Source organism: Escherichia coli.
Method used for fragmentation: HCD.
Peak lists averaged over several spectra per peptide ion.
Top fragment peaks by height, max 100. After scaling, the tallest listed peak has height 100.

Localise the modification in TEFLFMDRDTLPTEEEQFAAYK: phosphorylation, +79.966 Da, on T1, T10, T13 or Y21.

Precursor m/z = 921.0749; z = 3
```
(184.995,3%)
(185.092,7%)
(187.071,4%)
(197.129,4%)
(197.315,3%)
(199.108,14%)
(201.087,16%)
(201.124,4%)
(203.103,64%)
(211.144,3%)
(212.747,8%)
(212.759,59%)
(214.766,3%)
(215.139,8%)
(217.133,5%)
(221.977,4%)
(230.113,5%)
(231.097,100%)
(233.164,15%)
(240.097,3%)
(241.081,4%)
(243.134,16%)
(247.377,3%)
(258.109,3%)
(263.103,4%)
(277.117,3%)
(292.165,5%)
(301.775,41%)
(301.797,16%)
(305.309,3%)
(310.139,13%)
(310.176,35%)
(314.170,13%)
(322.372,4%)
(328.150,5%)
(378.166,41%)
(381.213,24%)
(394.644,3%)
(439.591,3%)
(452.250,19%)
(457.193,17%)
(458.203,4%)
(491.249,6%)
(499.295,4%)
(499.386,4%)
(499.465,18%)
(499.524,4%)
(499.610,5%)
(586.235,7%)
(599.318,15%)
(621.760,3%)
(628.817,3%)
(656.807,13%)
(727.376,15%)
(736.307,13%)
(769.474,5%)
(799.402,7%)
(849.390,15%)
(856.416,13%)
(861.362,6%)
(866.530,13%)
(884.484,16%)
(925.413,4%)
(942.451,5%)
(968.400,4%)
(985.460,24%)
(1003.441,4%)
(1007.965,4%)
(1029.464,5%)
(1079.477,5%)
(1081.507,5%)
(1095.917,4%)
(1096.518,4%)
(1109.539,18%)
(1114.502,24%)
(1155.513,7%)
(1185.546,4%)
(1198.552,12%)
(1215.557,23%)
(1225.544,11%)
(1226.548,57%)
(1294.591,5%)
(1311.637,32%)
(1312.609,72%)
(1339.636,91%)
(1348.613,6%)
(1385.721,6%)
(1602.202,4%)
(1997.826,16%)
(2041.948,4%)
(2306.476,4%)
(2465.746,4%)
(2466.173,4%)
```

The site that agrees with y11²⁺ at 656.807, y10 at 1215.557 and y11 at 1312.609 is T10 and not T13. Looking at b2 at 231.097, b3 at 378.166 and b4 at 491.249, the match is with T10, not with T1. Evidence: y2 at 310.176, y8 at 985.460 and y11 at 1312.609. Fits T10. Does not fit Y21. Site assignment: T10 (TEFLFMDRDT[Phospho]LPTEEEQFAAYK).

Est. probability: 0.99
Peak labels: {"199.108": "int. PT", "203.103": "a2", "211.144": "int. LP", "230.113": "int. EQ-CO", "231.097": "b2", "240.097": "int. EQ-H2O", "258.109": "int. EQ", "277.117": "int. EF", "292.165": "y2-H2O", "310.139": "int. PTE-H2O", "310.176": "y2", "328.150": "int. PTE", "378.166": "b3", "381.213": "y3", "452.250": "y4", "457.193": "int. PTEE", "458.203": "int. PTEE isotope", "491.249": "b4", "586.235": "int. PTEEE", "599.318": "y5", "656.807": "y11²⁺", "727.376": "y6", "856.416": "y7", "861.362": "y14²⁺", "985.460": "y8", "1114.502": "y9", "1155.513": "b9", "1215.557": "y10", "1294.591": "y11-H2O", "1312.609": "y11"}